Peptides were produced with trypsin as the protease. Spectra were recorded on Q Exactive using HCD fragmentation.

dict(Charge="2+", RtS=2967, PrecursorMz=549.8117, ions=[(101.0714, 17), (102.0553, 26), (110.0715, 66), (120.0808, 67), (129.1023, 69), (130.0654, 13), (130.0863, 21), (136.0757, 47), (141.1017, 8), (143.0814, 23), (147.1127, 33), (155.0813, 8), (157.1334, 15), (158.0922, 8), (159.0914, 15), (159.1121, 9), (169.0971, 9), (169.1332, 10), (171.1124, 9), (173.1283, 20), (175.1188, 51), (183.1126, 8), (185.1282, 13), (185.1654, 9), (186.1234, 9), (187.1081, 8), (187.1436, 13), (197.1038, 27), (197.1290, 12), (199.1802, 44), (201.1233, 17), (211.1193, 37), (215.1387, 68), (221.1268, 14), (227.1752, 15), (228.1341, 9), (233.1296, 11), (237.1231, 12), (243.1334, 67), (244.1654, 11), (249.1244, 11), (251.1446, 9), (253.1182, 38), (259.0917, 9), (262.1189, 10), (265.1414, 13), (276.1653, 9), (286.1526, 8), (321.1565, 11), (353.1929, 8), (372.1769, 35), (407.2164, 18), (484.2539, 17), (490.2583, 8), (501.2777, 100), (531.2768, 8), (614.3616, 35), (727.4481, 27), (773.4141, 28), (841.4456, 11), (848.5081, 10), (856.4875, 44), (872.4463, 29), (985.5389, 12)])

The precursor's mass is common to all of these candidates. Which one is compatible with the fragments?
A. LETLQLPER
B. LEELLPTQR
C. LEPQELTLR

B, which is LEELLPTQR.

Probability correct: 99%
Fragment matches: 101.0714 [Q immonium], 102.0553 [E immonium], 158.0922 [y1-NH3], 175.1188 [y1], 215.1387 [a2], 243.1334 [b2], 251.1446 [y4++], 286.1526 [y2-NH3], 372.1769 [b3], 484.2539 [y4-NH3], 501.2777 [y4], 614.3616 [y5], 727.4481 [y6], 856.4875 [y7], 985.5389 [y8]